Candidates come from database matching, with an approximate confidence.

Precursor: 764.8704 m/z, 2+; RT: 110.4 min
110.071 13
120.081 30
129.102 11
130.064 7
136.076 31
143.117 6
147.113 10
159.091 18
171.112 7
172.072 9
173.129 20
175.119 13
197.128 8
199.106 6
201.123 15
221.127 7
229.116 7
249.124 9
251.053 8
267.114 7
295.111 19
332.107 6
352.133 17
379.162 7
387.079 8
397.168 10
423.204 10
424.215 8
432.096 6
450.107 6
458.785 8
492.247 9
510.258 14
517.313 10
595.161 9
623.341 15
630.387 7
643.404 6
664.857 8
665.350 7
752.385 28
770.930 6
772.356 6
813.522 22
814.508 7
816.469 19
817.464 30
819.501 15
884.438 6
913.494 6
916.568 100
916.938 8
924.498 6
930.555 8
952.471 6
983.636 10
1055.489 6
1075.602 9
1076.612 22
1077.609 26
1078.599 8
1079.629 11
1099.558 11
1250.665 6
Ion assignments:
175.119,y_1 +R
819.501,y_7
916.568,y_8 +P
458.785,y_8²⁺
1079.629,y_9 +Y
1250.665,y_11 +GN
450.107,b_4
432.096,b_4-H2O
595.161,b_5-H2O
251.053,a_2
120.081,F immonium
136.076,Y immonium
Rank 1: EC(mmts)GNYPGFLTILR (confidence 0.90)
Chemical formula: C68H105N17O19S2
Calculated monoisotopic mass: 1527.7214 Da
Precursor mass error: +3.2 ppm
Bonds covered: 5 of 12
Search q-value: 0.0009
Order taken from the database: E1-C2, G3-N4, G7-L12

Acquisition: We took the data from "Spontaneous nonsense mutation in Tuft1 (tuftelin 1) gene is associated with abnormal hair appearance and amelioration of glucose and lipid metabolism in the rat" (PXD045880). The sample material stems from Rattus norvegicus. Sample conditions: strain: BXH6 recombinant inbred; material: liver; genotype: Tuft1 nonsense mutant. The protease used was trypsin. Spectra were acquired by HCD fragmentation; the instrument was Orbitrap Exploris 480.